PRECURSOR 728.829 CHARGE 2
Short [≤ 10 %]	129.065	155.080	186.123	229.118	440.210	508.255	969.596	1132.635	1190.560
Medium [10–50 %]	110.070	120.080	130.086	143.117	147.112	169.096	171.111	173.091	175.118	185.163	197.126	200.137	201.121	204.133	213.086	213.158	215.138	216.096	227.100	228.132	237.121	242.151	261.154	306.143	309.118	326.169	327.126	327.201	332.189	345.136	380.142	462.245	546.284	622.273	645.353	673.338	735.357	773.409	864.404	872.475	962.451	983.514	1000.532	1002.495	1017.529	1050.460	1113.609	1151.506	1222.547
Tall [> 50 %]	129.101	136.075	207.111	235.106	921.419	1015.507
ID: AYATEGEIC[Carbamidomethyl]GVMR (0.99)
Elemental formula: C60H97N17O21S2
Theoretical neutral mass: 1455.6486 Da
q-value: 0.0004
Neutral mass: 1455.643 Da
Order taken from the database: A1-Y2, G10-V11
Identified fragments: 136.075 -> Y immonium; 175.118 -> y1; 207.111 -> a2; 235.106 -> b2; 306.143 -> b3; 462.245 -> y4; 622.273 -> y5; 735.357 -> y6; 864.404 -> y7; 921.419 -> y8; 1050.460 -> y9; 1151.506 -> b11; 1222.547 -> y11
Likely interfering peptide: ESQIQVQVDVAGGK (2+), giving 147.112 -> y1; 204.133 -> y2; 261.154 -> y3; 332.189 -> y4; 345.136 -> b3; 546.284 -> y6; 645.353 -> y7; 773.409 -> y8; 872.475 -> y9; 1000.532 -> y10

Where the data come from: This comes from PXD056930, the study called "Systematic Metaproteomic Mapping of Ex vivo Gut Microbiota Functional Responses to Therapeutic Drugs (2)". Ex vivo fecal microbiota cultured with drugs; proteins trypsin-digested; label-free nanoLC-MS/MS on C18 tip column, 1 h gradient, Orbitrap Exploris 480, DDA top-15 HCD. Conditions of this sample: organism: human gut metagenome; material: feces (ex vivo cultured gut microbiota). Cleaved with trypsin. Instrument used: Orbitrap Exploris 480. Fragmentation used: HCD.